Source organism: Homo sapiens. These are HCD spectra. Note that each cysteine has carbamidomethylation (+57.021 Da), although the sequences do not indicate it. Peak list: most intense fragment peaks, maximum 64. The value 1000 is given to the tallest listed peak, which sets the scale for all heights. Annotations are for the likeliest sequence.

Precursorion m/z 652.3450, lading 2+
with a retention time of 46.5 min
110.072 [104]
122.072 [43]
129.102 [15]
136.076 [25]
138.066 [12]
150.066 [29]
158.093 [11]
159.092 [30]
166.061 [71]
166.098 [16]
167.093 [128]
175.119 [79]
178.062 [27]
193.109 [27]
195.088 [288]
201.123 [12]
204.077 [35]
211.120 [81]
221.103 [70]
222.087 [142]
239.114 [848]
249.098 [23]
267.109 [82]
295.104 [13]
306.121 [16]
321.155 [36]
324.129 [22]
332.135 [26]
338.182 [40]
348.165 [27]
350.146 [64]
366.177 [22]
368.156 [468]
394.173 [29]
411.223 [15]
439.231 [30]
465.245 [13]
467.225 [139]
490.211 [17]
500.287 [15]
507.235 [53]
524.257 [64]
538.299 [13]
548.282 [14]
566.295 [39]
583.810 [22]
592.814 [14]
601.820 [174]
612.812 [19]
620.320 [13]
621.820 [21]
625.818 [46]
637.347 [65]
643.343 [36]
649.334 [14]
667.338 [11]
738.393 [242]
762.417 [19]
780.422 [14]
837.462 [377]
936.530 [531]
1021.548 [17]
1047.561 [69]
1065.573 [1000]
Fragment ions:
- 175.119: y1
- 338.182: y2
- 524.257: y3
- 637.347: y4
- 738.393: y5
- 837.462: y6
- 936.530: y7
- 1065.573: y8
- 601.820: y9^2
- 239.114: b2
- 368.156: b3
- 467.225: b4
- 566.295: b5
- 667.338: b6
- 780.422: b7
- 158.093: y1-17
- 321.155: y2-17
- 507.235: y3-17
- 620.320: y4-17
- 1047.561: y8-18
- 592.814: y9-18^2
- 221.103: b2-18
- 350.146: b3-18
- 548.282: b5-18
- 649.334: b6-18
- 762.417: b7-18
- 211.120: a2
- 439.231: a4
- 538.299: a5
- 643.343: prec-18^2
- 201.123: internal VT
- 249.098: internal HE-18
- 267.109: internal HE
- 348.165: internal HEV-18
- 366.177: internal HEV
- 465.245: internal HEVV
- 500.287: internal VTLW
- 110.072: immonium H
- 136.076: immonium Y
- 159.092: immonium W
Best hit: THEVVTLWYR
Chance of being right: 0.99
PTMs: none
Explained intensity: 82%
Observed mass: 1302.675 Da